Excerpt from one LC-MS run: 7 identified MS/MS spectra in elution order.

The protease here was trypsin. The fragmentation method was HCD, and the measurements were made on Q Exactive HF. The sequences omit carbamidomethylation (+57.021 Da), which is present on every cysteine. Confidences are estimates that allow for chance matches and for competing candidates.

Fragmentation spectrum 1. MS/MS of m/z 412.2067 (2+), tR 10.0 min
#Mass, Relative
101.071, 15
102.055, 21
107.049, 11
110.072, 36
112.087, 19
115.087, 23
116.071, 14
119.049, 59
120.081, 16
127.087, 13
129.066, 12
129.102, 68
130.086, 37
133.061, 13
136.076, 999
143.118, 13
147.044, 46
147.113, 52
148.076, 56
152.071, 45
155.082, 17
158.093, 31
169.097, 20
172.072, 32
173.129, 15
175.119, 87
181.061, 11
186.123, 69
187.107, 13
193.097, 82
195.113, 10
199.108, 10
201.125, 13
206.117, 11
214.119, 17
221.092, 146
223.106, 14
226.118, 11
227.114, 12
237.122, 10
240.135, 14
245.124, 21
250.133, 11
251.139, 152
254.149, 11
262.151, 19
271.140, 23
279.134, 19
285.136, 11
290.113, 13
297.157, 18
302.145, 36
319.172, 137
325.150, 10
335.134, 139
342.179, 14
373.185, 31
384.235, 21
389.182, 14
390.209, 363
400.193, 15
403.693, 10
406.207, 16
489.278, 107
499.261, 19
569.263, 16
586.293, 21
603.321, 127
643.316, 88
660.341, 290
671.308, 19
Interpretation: YGNVAGSR (very high)
Modifications: none | Bonds covered: 7 of 7
Fragment ions: 101.071 = internal AG-CO; 112.087 = Imm-R-NH3; 129.066 = internal AG; 136.076 = Imm-Y; 158.093 = y1-NH3; 172.072 = internal GN; 175.119 = y1; 186.123 = internal NV-CO; 193.097 = a2; 214.119 = internal NV; 221.092 = b2; 245.124 = y2-NH3; 262.151 = y2; 271.140 = internal GNV; 302.145 = y3-NH3; 319.172 = y3; 335.134 = b3; 342.179 = internal GNVA; 373.185 = y4-NH3; 390.209 = y4; 403.693 = precursor-NH3 2+; 489.278 = y5; 586.293 = y6-NH3; 603.321 = y6; 643.316 = y7-NH3; 660.341 = y7

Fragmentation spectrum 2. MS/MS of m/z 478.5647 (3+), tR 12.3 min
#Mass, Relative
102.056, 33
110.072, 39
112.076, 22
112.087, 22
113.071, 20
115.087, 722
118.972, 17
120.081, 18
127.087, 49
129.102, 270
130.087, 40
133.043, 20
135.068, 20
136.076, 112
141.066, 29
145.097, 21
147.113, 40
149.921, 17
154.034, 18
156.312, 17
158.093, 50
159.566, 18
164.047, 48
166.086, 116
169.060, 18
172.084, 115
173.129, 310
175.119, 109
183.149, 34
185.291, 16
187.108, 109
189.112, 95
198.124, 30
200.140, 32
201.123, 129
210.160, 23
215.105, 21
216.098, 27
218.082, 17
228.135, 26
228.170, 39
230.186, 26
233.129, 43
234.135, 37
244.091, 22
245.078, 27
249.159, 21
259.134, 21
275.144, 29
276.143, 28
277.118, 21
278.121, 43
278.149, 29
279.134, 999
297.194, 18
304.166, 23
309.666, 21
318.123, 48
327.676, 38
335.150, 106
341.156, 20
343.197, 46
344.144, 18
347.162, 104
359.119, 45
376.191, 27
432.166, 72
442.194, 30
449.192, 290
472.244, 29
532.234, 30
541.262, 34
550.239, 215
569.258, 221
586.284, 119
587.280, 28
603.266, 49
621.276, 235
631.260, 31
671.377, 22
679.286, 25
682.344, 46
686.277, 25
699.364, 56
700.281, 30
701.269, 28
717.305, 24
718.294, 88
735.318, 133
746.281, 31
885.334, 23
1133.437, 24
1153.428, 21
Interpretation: KVDENLNATNCR (very high)
Modifications: only the fixed ones | Bonds covered: 10 of 11
Fragment ions: 102.056 = Imm-E; 112.087 = Imm-R-NH3; 133.043 = Imm-C(cam); 158.093 = y1-NH3; 159.566 = y2-NH3 2+; 175.119 = y1; 210.160 = b2-H2O; 228.170 = b2; 318.123 = y2-NH3; 335.150 = y2; 343.197 = b3; 344.144 = internal VDE; 359.119 = internal DEN; 432.166 = y3-NH3; 449.192 = y3; 472.244 = b4; 532.234 = y4-H2O; 541.262 = b10-H2O 2+; 550.239 = y4; 569.258 = b5-NH3; 586.284 = b5; 603.266 = y5-H2O; 621.276 = y5; 682.344 = b6-NH3; 699.364 = b6; 717.305 = y6-H2O; 718.294 = y6-NH3; 735.318 = y6

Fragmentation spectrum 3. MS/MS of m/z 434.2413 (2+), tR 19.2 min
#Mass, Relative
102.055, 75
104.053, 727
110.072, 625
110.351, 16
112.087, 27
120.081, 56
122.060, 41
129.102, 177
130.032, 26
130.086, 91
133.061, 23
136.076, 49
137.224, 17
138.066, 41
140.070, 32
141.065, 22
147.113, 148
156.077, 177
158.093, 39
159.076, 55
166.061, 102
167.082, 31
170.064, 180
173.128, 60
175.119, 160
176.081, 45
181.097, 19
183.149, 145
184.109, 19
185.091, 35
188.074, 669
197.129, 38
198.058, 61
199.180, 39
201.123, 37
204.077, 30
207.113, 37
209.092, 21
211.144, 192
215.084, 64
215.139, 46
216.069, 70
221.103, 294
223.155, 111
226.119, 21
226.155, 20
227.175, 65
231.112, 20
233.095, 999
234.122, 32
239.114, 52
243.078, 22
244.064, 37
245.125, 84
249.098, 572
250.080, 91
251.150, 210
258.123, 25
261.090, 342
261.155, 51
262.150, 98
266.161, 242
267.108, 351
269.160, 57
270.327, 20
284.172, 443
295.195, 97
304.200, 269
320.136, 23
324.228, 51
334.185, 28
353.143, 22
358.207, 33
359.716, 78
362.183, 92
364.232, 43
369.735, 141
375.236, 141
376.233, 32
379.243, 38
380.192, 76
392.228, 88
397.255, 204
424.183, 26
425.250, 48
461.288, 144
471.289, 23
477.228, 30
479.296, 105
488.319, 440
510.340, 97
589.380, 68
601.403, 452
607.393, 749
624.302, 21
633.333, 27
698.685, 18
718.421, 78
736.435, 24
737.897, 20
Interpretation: MEPLLHK (very high)
Modifications: none | Bonds covered: 6 of 6
Fragment ions: 102.055 = Imm-E; 104.053 = Imm-M; 110.072 = Imm-H; 129.102 = y1-H2O; 130.086 = y1-NH3; 147.113 = y1; 233.095 = a2; 243.078 = b2-H2O; 261.090 = b2; 266.161 = y2-H2O; 284.172 = y2; 304.200 = y5 2+; 324.228 = internal PLL; 359.716 = y6-H2O 2+; 364.232 = internal LLH; 379.243 = y3-H2O; 397.255 = y3; 461.288 = internal PLLH; 510.340 = y4; 607.393 = y5; 718.421 = y6-H2O; 736.435 = y6

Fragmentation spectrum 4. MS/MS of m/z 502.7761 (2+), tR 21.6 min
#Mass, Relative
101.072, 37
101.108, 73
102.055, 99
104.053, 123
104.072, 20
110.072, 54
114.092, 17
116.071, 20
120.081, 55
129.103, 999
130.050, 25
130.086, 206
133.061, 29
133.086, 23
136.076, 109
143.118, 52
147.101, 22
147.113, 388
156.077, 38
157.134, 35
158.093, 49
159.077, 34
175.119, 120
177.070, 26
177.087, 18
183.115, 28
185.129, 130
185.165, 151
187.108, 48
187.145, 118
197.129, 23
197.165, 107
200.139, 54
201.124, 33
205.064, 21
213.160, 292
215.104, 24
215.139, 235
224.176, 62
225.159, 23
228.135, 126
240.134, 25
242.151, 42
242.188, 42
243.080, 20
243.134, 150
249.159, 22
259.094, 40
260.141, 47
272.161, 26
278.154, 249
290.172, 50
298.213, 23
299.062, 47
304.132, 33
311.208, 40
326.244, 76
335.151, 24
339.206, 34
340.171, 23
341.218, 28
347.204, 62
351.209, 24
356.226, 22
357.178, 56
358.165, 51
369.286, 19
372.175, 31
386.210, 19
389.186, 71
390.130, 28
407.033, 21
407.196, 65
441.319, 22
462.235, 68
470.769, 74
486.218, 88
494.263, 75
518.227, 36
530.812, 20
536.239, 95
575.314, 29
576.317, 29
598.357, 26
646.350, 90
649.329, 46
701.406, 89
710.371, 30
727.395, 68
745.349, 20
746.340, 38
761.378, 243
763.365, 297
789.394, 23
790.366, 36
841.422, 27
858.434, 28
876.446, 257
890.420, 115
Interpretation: KLNIEEMK (very high)
Modifications: none | Bonds covered: 7 of 7
Fragment ions: 101.108 = a1; 102.055 = Imm-E; 104.053 = Imm-M; 129.103 = y1-H2O; 130.086 = y1-NH3; 147.113 = y1; 224.176 = b2-H2O; 225.159 = b2-NH3; 242.188 = b2; 260.141 = y2-H2O; 278.154 = y2; 339.206 = b3-NH3; 341.218 = internal LNI; 356.226 = b3; 357.178 = internal NIE; 372.175 = internal IEE; 389.186 = y3-H2O; 390.130 = internal EEM; 407.196 = y3; 486.218 = internal NIEE; 494.263 = precursor-NH3 2+; 518.227 = y4-H2O; 536.239 = y4; 598.357 = b5; 649.329 = y5; 710.371 = b6-NH3; 727.395 = b6; 745.349 = y6-H2O; 746.340 = y6-NH3; 763.365 = y6; 841.422 = b7-NH3; 858.434 = b7; 876.446 = y7

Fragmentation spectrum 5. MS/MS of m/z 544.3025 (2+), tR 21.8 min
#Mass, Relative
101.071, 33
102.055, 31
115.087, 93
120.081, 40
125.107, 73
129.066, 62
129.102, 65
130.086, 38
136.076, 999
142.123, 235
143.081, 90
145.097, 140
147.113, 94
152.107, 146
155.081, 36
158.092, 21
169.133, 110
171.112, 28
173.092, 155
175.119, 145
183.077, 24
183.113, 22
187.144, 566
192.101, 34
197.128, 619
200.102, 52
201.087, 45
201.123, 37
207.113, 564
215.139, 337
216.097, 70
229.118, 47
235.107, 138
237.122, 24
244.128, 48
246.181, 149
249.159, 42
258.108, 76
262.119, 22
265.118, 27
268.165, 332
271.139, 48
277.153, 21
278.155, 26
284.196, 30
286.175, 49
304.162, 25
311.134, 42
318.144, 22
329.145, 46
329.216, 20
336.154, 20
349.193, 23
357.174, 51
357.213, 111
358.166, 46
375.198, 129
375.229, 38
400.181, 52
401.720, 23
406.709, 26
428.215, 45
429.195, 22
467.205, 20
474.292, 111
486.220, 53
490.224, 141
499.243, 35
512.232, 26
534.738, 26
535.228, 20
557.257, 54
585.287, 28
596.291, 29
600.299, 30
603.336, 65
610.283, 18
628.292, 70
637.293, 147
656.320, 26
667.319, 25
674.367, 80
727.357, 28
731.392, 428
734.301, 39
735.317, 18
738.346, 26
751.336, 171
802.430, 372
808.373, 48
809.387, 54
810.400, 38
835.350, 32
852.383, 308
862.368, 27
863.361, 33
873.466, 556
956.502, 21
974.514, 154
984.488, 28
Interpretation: LTAAGAEVEVK (very high)
Modifications: none | Bonds covered: 9 of 10
Fragment ions: 101.071 = internal AG-CO; 102.055 = Imm-E; 115.087 = internal AA-CO; 129.066 = internal AG; 129.102 = y1-H2O; 130.086 = y1-NH3; 143.081 = internal AA; 145.097 = internal TA-CO; 147.113 = y1; 155.081 = internal TA-H2O; 173.092 = internal TA; 183.077 = internal AE-H2O; 187.144 = a2; 197.128 = b2-H2O; 200.102 = internal AAG; 201.087 = internal AE; 201.123 = internal EV-CO; 215.139 = b2; 229.118 = internal EV; 244.128 = internal TAA; 246.181 = y2; 258.108 = internal GAE; 268.165 = b3-H2O; 271.139 = internal AAGA; 286.175 = b3; 329.145 = internal AGAE; 329.216 = a4; 357.174 = internal GAEV; 357.213 = b4; 401.720 = y8 2+; 429.195 = internal AEVE; 474.292 = y4; 603.336 = y5; 674.367 = y6; 731.392 = y7; 802.430 = y8; 873.466 = y9; 956.502 = y10-H2O; 974.514 = y10

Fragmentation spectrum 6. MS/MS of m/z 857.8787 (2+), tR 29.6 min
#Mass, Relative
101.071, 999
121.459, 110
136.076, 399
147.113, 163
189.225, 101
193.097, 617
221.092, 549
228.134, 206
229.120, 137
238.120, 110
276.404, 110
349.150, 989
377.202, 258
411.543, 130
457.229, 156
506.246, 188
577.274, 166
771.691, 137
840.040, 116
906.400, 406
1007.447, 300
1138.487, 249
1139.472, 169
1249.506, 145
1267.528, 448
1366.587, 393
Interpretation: GYQVEMTAEEAETEK (very high)
Modifications: none | Bonds covered: 9 of 14
Fragment ions: 101.071 = Imm-Q; 136.076 = Imm-Y; 147.113 = y1; 193.097 = a2; 221.092 = b2; 228.134 = internal QV; 349.150 = b3; 377.202 = y3; 506.246 = y4; 577.274 = y5; 906.400 = y8; 1007.447 = y9; 1138.487 = b10; 1249.506 = y11-H2O; 1267.528 = y11; 1366.587 = y12

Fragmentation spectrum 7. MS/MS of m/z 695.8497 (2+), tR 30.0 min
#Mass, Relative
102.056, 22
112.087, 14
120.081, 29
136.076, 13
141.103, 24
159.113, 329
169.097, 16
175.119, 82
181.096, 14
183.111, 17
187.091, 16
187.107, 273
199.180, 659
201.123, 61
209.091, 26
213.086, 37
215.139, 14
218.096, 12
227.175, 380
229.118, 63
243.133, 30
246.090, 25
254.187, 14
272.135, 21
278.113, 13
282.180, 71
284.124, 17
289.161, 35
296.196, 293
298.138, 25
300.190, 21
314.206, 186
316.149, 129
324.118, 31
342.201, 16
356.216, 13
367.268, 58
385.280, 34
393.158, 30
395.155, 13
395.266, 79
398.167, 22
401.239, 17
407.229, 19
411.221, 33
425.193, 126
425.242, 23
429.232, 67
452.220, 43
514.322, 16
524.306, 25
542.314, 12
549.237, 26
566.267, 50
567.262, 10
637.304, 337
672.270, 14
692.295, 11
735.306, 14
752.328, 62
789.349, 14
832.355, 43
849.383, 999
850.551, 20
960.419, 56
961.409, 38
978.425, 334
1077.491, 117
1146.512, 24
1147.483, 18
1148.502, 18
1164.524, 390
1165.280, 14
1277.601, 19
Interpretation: LLSVEPDANYNR (very high)
Modifications: none | Bonds covered: 11 of 11
Fragment ions: 102.056 = Imm-E; 112.087 = Imm-R-NH3; 136.076 = Imm-Y; 159.113 = internal SV-CO; 169.097 = internal SV-H2O; 175.119 = y1; 183.111 = internal LS-H2O; 187.107 = internal SV; 199.180 = a2; 201.123 = internal LS; 213.086 = internal PD; 227.175 = b2; 229.118 = internal VE; 272.135 = y2-NH3; 278.113 = internal NY; 282.180 = internal LSV-H2O; 284.124 = internal PDA; 289.161 = y2; 296.196 = b3-H2O; 298.138 = internal SVE-H2O; 300.190 = internal LSV; 314.206 = b3; 316.149 = internal SVE; 395.266 = b4-H2O; 398.167 = internal PDAN; 425.193 = y7 2+; 429.232 = internal LSVE; 452.220 = y3; 514.322 = a5; 524.306 = b5-H2O; 542.314 = b5; 549.237 = y4-NH3; 566.267 = y4; 637.304 = y5; 735.306 = y6-NH3; 752.328 = y6; 832.355 = y7-NH3; 849.383 = y7; 960.419 = y8-H2O; 961.409 = y8-NH3; 978.425 = y8; 1077.491 = y9; 1146.512 = y10-H2O; 1164.524 = y10; 1277.601 = y11